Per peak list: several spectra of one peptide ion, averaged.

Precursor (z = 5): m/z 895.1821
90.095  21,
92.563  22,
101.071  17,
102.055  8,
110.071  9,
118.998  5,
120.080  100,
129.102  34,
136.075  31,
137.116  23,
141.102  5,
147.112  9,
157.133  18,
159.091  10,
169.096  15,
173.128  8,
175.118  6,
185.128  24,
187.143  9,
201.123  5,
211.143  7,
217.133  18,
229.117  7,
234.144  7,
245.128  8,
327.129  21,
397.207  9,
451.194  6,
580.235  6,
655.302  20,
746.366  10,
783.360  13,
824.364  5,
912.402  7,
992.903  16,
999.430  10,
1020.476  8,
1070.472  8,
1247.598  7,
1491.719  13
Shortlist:
- AKDGEHQTVMMGWTGDN(+0.98)GDPDNFFATLFSC(+57.02)AASEQGSNYSK, weak, 50%
- AKDGEHQTVMMGWTGDNGDPDN(+0.98)FFATLFSC(+57.02)AASEQGSNYSK, very weak, 10%
- something else, weak, 40%
Peak annotations for the first candidate:
120.08 → F immonium
129.10 → y1-18
136.08 → Y immonium
327.13 → internal PDN
655.30 → y6
101.07 → Q immonium
783.36 → y7
999.43 → y9
159.09 → W immonium
110.07 → H immonium
397.21 → y3
147.11 → y1
1070.47 → y10
102.06 → E immonium
912.40 → y8
234.14 → y2

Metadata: The biological source of the sample is Escherichia coli. MS/MS fragmentation: HCD.